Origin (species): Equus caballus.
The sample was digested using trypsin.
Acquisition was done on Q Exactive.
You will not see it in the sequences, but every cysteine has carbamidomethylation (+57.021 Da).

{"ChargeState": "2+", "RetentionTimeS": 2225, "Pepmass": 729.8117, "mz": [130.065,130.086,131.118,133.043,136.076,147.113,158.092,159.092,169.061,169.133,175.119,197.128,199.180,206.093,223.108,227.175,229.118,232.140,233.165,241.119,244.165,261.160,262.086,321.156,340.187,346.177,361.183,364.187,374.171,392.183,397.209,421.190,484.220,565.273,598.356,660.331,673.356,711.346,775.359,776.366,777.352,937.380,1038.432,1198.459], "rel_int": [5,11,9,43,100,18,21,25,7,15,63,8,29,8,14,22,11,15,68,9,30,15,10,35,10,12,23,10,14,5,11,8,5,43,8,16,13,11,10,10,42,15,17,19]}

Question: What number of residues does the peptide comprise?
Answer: Length: 12 residues.

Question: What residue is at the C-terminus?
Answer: Arginine, written R.

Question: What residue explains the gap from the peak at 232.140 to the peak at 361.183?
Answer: It works out to 129.043, which fits glutamine (Q) with deamidation (residue mass 129.043).

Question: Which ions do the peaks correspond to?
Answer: 175.119 (y1+ +R); 232.140 (y2+ +G); 361.183 (y3+ +Q(deam)); 565.273 (y5+ +GF); 777.352 (y7+ +PD); 937.380 (y8+ +C); 1038.432 (y9+ +T); 1198.459 (y10+ +C); 261.160 (b2+ +FI); 421.190 (b3+ +C); 158.092 (y1-NH3+); 233.165 (a2+); 133.043 (Imm-C(cam))

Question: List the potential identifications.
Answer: FICTCPDGFQ(deam)GR
Estimated probability: 99%

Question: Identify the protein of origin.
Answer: Factor VII-activating protease (HABP2, A0A5F5PJC3), residues 133 to 144.